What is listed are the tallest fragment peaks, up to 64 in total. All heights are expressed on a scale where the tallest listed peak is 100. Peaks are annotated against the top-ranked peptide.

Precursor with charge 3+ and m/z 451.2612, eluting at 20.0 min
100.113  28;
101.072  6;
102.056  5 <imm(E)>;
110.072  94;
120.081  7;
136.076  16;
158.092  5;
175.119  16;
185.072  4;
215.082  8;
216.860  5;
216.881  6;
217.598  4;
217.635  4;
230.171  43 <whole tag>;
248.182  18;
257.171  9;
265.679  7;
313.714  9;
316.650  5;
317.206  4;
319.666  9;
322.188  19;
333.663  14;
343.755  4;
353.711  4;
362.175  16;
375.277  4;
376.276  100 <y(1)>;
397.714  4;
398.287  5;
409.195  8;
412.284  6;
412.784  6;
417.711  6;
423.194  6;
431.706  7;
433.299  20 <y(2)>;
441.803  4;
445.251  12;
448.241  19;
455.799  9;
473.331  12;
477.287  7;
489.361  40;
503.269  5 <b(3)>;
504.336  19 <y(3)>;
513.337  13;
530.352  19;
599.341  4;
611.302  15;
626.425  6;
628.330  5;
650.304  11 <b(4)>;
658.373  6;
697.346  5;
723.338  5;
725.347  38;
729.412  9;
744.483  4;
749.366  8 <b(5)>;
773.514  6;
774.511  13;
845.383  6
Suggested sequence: [TMT6plex]-GSEM[Oxidation]VVAGK[TMT6plex] - 99%
Chemical formula: C52[13C]8H104N12[15N]2O18S
Theoretical neutral mass: 1350.7583 Da
Precursor mass error: +2.6 ppm
Share of listed intensity explained: 25%
Backbone bonds with an ion: 6 of 8
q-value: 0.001
From protein: Inter alpha-trypsin inhibitor, heavy chain 4 (Itih4, F7EYF5)
Position in protein: 488-496
Taxon: Rattus norvegicus
Observed mass: 1350.762 Da
Order not shown by the fragments: G1-E3

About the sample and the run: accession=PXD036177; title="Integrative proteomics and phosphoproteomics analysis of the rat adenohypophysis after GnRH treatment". The sample comes from Rattus norvegicus. Recorded for this sample: material: adenohypophysis; multiplexed conditions: negative control and GnRH (gonadorelin) treated. The enzyme used for digestion was trypsin. The spectra come from Q Exactive HF, and fragmentation was by HCD.